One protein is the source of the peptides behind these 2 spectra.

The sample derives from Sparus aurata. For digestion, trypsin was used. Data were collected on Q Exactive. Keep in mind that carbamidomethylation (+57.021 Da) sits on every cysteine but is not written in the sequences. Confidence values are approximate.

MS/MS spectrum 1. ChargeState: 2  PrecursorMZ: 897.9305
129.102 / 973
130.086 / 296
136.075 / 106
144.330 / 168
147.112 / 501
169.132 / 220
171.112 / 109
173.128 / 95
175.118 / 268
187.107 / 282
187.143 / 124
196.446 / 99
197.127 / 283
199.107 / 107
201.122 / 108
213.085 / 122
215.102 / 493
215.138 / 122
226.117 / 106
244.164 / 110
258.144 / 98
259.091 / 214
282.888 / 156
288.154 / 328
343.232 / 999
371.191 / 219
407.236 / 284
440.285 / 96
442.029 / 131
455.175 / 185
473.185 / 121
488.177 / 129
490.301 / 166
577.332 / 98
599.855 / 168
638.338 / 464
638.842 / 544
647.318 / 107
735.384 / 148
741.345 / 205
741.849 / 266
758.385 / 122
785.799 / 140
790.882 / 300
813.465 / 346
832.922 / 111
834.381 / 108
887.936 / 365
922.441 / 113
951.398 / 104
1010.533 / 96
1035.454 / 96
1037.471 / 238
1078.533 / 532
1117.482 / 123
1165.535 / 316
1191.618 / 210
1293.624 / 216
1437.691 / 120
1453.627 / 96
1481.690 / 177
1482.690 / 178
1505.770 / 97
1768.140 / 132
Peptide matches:
1. DVVGMKQDEDTSFPVK, probability 0.99
Annotated peaks: 129.102 y(1)-H2O; 130.086 y(1)-NH3; 147.112 y(1); 187.107 a(2); 215.102 b(2); 343.232 y(3); 371.191 b(4); 490.301 y(4); 577.332 y(5); 647.318 y(11)++; 741.345 y(13)++; 741.849 y(13)++ isotope; 758.385 b(7); 790.882 y(14)++; 922.441 y(8); 1037.471 y(9); 1117.482 b(10); 1165.535 y(10); 1293.624 y(11); 1481.690 y(13); 1482.690 y(13) isotope

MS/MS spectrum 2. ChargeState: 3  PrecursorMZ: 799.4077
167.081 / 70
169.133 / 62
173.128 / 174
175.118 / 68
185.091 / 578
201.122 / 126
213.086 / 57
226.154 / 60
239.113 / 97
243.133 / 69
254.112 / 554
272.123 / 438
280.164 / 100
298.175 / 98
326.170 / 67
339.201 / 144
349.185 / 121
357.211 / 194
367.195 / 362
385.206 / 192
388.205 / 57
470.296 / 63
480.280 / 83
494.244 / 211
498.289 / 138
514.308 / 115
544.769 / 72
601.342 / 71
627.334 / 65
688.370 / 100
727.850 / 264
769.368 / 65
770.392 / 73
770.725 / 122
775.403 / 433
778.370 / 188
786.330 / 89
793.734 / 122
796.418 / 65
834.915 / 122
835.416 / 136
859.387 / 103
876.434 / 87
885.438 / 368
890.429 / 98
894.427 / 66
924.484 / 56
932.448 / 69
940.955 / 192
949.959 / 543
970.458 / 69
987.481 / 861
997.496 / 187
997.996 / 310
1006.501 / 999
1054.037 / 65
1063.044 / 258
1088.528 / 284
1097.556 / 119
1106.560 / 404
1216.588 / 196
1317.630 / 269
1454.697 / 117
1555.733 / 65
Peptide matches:
1. SPSILETLTHTQTPDSSSPNRK, probability 0.99
Annotated peaks: 167.081 b(2)-H2O; 173.128 SI-CO internal; 185.091 b(2); 201.122 SI internal; 213.086 PD internal; 239.113 TH internal; 243.133 LE internal; 254.112 b(3)-H2O; 272.123 b(3); 280.164 PSI-H2O internal; 298.175 PSI internal; 357.211 a(4); 367.195 b(4)-H2O; 385.206 b(4); 388.205 y(7)++; 470.296 a(5); 480.280 b(5)-H2O; 494.244 y(9)++; 498.289 b(5); 514.308 y(4); 544.769 y(10)++; 601.342 y(5); 627.334 b(6); 688.370 y(6); 727.850 y(13)++; 769.368 y(14)-H2O++; 770.392 y(21)+++; 770.725 y(21)+++ isotope; 775.403 y(7); 778.370 y(14)++; 793.734 prec-NH3+++; 834.915 y(15)++; 835.416 y(15)++ isotope; 876.434 y(16)-H2O++; 885.438 y(16)++; 890.429 y(8); 940.955 y(17)-H2O++; 949.959 y(17)++; 970.458 y(9)-NH3; 987.481 y(9); 997.496 y(18)-H2O++; 997.996 y(18)-NH3++; 1006.501 y(18)++; 1054.037 y(19)-H2O++; 1063.044 y(19)++; 1088.528 y(10); 1097.556 y(20)-H2O++; 1106.560 y(20)++; 1216.588 y(11); 1317.630 y(12); 1454.697 y(13); 1555.733 y(14)

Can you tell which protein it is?
Clustered mitochondria protein homolog (si:ch211-166a6.5, A0A671VX12).

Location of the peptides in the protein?
DVVGMKQDEDTSFPVK (26-41), SPSILETLTHTQTPDSSSPNRK (143-164).

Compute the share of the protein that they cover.
38 of its 1405 residues (3%).